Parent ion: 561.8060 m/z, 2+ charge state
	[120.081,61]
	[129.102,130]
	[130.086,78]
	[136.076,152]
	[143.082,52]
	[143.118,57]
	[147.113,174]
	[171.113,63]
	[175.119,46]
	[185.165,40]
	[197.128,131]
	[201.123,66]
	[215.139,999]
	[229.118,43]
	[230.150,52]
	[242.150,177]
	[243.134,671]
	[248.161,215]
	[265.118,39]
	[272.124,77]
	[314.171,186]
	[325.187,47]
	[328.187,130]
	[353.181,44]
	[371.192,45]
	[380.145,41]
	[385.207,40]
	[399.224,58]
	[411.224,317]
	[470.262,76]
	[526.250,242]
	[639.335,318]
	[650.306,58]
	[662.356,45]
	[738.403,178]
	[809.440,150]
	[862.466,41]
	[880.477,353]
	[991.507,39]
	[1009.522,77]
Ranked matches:
- LEAAVLDYTK	99%
Formula: C51H83N11O17 | Theoretical neutral mass: 1121.5968 Da | Precursor error: +0.5 ppm | Cleavages seen: 9 of 9 | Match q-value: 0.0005 | Measured neutral mass: 1121.597 Da
Peak identities:
| m/z | ion |
|---|---|
| 147.113 | y1 |
| 248.161 | y2 |
| 411.224 | y3 |
| 526.250 | y4 |
| 639.335 | y5 |
| 738.403 | y6 |
| 809.440 | y7 |
| 880.477 | y8 |
| 1009.522 | y9 |
| 243.134 | b2 |
| 314.171 | b3 |
| 385.207 | b4 |
| 129.102 | y1-H2O |
| 130.086 | y1-NH3 |
| 230.150 | y2-H2O |
| 862.466 | y8-H2O |
| 991.507 | y9-H2O |
| 215.139 | a2 |
| 143.082 | AA internal |
| 143.118 | AV-CO internal |
| 171.113 | AV internal |
| 201.123 | LD-CO internal |
| 229.118 | LD internal |
| 242.150 | AAV internal |
| 265.118 | YT internal |
| 272.124 | EAA internal |
| 328.187 | VLD internal |
| 371.192 | EAAV internal |
| 380.145 | DYT internal |
| 399.224 | AVLD internal |
| 136.076 | Imm-Y |

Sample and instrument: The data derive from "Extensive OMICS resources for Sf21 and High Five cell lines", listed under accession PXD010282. The study's record names Spodoptera frugiperda and Trichoplusia ni. Sample conditions: strain: Sf21; material: cells; extract: tryptic peptides, high pH reversed-phase prefractionated; method: MaxQuant Andromeda peak list, HCD FTMS. Proteins were proteolysed with trypsin. Peaks come from MaxQuant's processed lists, in which most multiply charged fragments are given as 1+.